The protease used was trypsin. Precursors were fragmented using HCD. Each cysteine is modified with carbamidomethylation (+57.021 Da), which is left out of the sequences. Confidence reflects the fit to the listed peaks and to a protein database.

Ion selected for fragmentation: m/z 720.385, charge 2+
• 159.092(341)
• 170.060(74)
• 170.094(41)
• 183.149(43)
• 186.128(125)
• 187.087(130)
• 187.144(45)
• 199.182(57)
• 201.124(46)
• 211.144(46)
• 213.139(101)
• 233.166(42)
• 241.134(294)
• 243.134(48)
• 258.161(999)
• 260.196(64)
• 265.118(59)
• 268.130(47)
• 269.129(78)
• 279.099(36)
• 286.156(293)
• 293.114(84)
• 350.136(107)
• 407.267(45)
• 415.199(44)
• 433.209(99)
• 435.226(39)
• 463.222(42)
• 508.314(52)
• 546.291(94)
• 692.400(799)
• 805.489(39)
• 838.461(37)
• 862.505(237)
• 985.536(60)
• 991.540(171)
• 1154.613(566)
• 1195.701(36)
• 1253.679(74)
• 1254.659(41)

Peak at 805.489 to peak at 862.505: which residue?
Spacing 57.016 -> glycine (G), residue mass 57.021.

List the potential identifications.
  WVYEGIPSTFIK	almost certain, 99%

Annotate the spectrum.
ion	m/z
y2	260.196
y3	407.267
y4	508.314
y6	692.400
y7	805.489
y8	862.505
y9	991.540
y10	1154.613
y11	1253.679
b2	286.156
a2	258.161
int. IP-CO	183.149
int. IP	211.144
int. YE-CO	265.118
int. YE	293.114
int. YEG	350.136
int. PSTF	433.209
int. YEGI	463.222
int. PSTFI	546.291
imm W	159.092